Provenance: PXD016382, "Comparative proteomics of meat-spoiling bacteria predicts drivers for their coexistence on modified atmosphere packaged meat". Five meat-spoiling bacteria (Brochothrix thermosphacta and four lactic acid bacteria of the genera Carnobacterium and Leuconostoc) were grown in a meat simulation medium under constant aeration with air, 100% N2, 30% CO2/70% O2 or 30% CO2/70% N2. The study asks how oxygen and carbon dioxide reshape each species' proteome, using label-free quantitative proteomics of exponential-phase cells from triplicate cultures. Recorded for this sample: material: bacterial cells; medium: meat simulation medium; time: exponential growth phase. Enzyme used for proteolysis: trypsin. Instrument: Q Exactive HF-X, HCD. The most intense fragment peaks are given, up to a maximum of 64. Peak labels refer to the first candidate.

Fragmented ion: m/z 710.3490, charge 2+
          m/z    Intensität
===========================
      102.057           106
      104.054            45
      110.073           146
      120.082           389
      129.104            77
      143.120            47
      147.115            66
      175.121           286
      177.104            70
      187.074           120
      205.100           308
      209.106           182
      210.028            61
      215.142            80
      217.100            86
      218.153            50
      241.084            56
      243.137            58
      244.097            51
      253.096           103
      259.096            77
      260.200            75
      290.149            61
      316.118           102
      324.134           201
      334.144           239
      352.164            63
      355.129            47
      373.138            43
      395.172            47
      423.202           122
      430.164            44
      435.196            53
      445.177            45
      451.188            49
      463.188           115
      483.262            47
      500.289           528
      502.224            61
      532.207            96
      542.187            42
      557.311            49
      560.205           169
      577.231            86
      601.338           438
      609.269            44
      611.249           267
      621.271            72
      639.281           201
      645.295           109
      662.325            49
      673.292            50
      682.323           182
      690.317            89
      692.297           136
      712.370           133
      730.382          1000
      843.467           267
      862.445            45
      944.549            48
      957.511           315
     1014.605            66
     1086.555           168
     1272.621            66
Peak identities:
102.057,imm E
120.082,imm F
175.121,y1
177.104,a2
187.074,internal GE
205.100,b2
215.142,internal IE-CO
241.084,internal EE-H2O
243.137,internal IE
244.097,internal EN
259.096,internal EE
290.149,y2
316.118,internal GEE
334.144,b3
355.129,internal EEN-H2O
373.138,internal EEN
430.164,internal GEEN
435.196,a4
445.177,b4-H2O
463.188,b4
483.262,y4-NH3
500.289,y4
560.205,b5-NH3
577.231,b5
601.338,y5
662.325,a6
673.292,b6-NH3
690.317,b6
712.370,y6-H2O
730.382,y6
843.467,y7
957.511,y8
1086.555,y9
1272.621,y11
Matches:
1. FGEENIETPIDR (confidence 99%)
Mods: none
Molecular formula: C61H94N16O23
Theoretical neutral mass: 1418.6678 Da
Error: +11.0 ppm
Explained intensity: 67%
Bonds covered: 10 of 11
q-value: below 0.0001
Residues whose order the peaks leave open: P9-I10